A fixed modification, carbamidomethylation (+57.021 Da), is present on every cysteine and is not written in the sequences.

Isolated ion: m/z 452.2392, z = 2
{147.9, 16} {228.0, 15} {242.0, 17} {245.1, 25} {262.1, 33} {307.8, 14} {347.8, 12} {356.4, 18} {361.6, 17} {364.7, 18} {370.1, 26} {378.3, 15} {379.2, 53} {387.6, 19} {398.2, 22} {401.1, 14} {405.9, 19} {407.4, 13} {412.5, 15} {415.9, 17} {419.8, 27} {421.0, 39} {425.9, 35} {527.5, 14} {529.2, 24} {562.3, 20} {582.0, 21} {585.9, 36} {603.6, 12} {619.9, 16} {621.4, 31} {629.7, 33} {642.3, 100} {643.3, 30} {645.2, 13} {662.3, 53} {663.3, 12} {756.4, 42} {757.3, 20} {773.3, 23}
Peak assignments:
147.9 y1
262.1 y2
662.3 y5
242.0 b2
398.2 b3
529.2 b4
642.3 b5
756.4 b6
245.1 y2-NH3
645.2 y5-NH3
773.3 y6-NH3
643.3 b5 isotope
663.3 y5 isotope
757.3 b6 isotope
First choice: LQRMLNE, 0.99
Mods: none | Calculated mass: 902.4644 Da | Error: -0.6 ppm | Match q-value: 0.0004 | Protein: ADP-ribosylation factor 1 (arf1, P36579) | Protein positions: 107-113 | Species: Schizosaccharomyces pombe | Precursor neutral mass: 902.464 Da | Residues the ladder does not order: L1-Q2

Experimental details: Species sampled: Schizosaccharomyces pombe OY26. Sample conditions: strain: oy26; material: whole cell lysate; extract: in-gel digest with GluC. Cleaved with Glu-C. For these measurements the instrument was LTQ Orbitrap Elite and fragmentation was done by CID. Fragments were measured at unit resolution, so match them within 0.5 m/z.